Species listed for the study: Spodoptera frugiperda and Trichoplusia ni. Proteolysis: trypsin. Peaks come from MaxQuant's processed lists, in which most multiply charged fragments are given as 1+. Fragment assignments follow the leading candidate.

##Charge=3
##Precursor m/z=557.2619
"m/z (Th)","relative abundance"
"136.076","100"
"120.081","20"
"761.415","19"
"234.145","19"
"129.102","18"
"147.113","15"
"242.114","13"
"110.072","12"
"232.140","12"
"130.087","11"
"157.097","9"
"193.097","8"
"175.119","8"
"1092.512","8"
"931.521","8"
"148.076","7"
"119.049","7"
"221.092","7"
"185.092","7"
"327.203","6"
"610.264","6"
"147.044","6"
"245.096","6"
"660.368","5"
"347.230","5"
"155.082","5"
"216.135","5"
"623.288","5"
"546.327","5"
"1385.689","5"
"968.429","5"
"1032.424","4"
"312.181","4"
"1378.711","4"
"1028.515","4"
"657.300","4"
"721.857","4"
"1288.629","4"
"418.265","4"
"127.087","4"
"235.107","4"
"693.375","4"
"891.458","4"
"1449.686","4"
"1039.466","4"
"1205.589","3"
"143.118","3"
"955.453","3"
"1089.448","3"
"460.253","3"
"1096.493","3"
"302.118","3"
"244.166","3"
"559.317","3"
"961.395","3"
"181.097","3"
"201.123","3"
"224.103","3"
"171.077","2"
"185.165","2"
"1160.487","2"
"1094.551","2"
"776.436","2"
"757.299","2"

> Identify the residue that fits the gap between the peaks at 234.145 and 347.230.
The two peaks differ by 113.085; this matches leucine or isoleucine (L/I), residue mass 113.084.

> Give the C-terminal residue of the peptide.
Lysine (K).

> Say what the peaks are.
{"147.113": "y1 +K", "234.145": "y2 +S", "347.230": "y3 +L", "418.265": "y4 +A", "546.327": "y6 +GA", "955.453": "y9 +DM[Oxidation]F", "1092.512": "y10 +H", "1205.589": "y11 +I", "1449.686": "y13 +PM[Oxidation]", "221.092": "b2 +YG", "129.102": "y1-H2O", "130.087": "y1-NH3", "216.135": "y2-H2O", "201.123": "y4-NH3^2+", "891.458": "y9-CH4SO", "1028.515": "y10-CH4SO", "1288.629": "y12-CH4SO", "1385.689": "y13-CH4SO", "193.097": "a2", "127.087": "int GP-CO", "155.082": "int GP", "245.096": "int PM[Oxidation]", "302.118": "int GPM[Oxidation]", "610.264": "int PM[Oxidation]IHD", "757.299": "int PM[Oxidation]IHDM[Oxidation]", "110.072": "imm. H", "120.081": "imm. F", "136.076": "imm. Y"}

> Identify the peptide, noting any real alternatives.
1. YGPM[Oxidation]IHDM[Oxidation]FGAALSK - 99%